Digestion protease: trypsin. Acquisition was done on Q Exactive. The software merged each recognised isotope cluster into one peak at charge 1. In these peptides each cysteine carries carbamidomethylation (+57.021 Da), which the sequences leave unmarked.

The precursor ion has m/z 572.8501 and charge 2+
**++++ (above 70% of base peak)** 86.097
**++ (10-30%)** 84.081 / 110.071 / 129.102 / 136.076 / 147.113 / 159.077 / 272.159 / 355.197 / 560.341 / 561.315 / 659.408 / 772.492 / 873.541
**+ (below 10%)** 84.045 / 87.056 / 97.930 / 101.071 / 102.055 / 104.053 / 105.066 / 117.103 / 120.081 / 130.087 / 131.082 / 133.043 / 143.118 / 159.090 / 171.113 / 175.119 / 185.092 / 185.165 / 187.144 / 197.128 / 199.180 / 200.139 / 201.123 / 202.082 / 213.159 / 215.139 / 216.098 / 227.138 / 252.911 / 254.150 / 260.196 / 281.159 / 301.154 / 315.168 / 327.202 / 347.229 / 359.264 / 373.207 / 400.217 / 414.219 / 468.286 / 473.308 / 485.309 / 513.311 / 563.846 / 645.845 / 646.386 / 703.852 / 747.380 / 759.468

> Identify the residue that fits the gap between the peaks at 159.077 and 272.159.
The spacing comes out at 113.082. That corresponds to leucine or isoleucine (L/I), residue mass 113.084.

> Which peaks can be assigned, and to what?
147.113 is y1 +K, 260.196 is y2 +I, 359.264 is y3 +V, 473.308 is y4 +N, 560.341 is y5 +S, 659.408 is y6 +V, 772.492 is y7 +L, 873.541 is y8 +T, 159.077 is b2 +TG, 272.159 is b3 +L, 373.207 is b4 +T, 129.102 is y1-H2O, 130.087 is y1-NH3, 254.150 is b3-H2O, 355.197 is b4-H2O, 468.286 is b5-H2O, 131.082 is a2, 563.846 is p-H2O²⁺, 143.118 is GL-CO internal, 171.113 is GL internal, 185.165 is LV-CO internal, 187.144 is LT-CO internal, 197.128 is LT-H2O internal, 202.082 is SN internal, 213.159 is LV internal, 215.139 is LT internal, 327.202 is NVI internal, 400.217 is VSNV internal, 84.081 is imm. K-NH3, 86.097 is imm. L/I, 87.056 is imm. N

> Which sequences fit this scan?
1. TGLTLVSNVIK: 99%

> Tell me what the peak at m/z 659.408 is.
Assignment for m/z 659.408: y6, i.e. the last 6 residues (VSNVIK), charge 1+.

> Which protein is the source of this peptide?
Glycerol-3-phosphate dehydrogenase [NAD(+)] (NEMVEDRAFT_v1g211642, A7SFV6), residues 131 to 141.